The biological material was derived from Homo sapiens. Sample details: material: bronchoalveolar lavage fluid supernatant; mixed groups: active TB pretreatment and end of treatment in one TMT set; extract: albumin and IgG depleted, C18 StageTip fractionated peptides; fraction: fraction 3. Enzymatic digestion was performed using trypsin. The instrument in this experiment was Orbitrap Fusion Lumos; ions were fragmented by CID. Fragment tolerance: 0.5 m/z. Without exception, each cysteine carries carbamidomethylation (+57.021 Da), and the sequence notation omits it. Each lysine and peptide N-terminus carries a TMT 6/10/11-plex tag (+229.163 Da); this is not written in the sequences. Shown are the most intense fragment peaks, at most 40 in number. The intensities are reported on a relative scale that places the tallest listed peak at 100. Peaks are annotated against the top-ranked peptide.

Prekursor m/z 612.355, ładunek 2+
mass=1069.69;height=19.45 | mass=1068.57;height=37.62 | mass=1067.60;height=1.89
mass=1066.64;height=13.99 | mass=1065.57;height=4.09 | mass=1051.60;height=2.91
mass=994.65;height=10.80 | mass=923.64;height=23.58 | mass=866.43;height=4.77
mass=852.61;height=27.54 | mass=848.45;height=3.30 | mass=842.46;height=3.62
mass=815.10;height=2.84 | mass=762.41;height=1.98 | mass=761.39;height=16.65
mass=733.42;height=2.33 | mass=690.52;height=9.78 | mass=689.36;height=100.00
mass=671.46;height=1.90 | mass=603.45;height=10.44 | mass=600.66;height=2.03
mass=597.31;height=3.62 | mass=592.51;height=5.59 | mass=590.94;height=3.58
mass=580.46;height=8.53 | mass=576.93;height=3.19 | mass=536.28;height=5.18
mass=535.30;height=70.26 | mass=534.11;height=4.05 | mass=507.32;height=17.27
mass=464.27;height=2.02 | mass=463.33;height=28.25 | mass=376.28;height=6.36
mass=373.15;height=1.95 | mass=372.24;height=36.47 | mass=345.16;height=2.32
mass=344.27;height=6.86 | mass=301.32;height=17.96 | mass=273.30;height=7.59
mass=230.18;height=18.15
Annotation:
376.28 → y1
463.33 → y2
592.51 → y3
689.36 → y4
852.61 → y5
923.64 → y6
301.32 → b1
372.24 → b2
535.30 → b3
761.39 → b5
848.45 → b6
671.46 → y4-H2O
273.30 → a1
344.27 → a2
507.32 → a3
733.42 → a5
603.45 → prec-H2O²⁺
373.15 → b2 isotope
464.27 → y2 isotope
536.28 → b3 isotope
690.52 → y4 isotope
762.41 → b5 isotope
First choice: AAYPESK [99%]
Chemical formula: C50[13C]8H92N10[15N]2O16; Calculated mass: 1222.6963 Da; Matched intensity: 73%; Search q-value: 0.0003; Source protein: Immunoglobulin heavy constant alpha 1 (IGHA1, P01876); Protein positions: 206-212; Protein's organism: Homo sapiens; Neutral mass: 1222.695 Da; Specificity: one end was not made by the enzyme; Residues whose order the peaks leave open: none